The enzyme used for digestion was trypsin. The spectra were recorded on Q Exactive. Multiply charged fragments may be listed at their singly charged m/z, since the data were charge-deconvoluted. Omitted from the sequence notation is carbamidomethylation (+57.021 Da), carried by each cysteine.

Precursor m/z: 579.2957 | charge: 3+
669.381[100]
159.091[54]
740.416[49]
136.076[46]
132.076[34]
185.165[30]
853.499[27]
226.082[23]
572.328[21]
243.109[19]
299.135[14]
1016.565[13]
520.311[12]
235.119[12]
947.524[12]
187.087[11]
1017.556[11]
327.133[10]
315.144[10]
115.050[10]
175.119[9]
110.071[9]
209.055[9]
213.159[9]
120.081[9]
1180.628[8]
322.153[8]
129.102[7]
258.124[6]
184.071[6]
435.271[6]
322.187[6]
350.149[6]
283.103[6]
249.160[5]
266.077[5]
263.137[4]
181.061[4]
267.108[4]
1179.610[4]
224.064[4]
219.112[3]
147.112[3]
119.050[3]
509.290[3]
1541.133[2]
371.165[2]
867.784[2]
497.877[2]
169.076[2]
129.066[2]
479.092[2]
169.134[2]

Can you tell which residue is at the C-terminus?
R, arginine.

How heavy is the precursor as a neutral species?
1734.865 Da, i.e. (m/z − 1.00728) × 3.

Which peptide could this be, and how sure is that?
1. NQGAWYYLAPHLFR (confidence 99%)

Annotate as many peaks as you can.
  110.071 immonium H
  120.081 immonium F
  129.066 int. GA
  136.076 immonium Y
  159.091 immonium W
  175.119 y1
  226.082 b2-NH3
  235.119 int. PH
  243.109 b2
  258.124 int. AW
  283.103 b3-NH3
  315.144 int. GAW
  322.153 int. WY-CO
  322.187 y2
  327.133 int. YY
  350.149 int. WY
  371.165 b4
  435.271 y3
  572.328 y4
  669.381 y5
  740.416 y6
  853.499 y7
  1016.565 y8
  1179.610 y9

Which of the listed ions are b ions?
b2 and b4.

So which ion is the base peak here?
Ion y5 is the peak at m/z 669.381: the last 5 residues (PHLFR), charge 1+.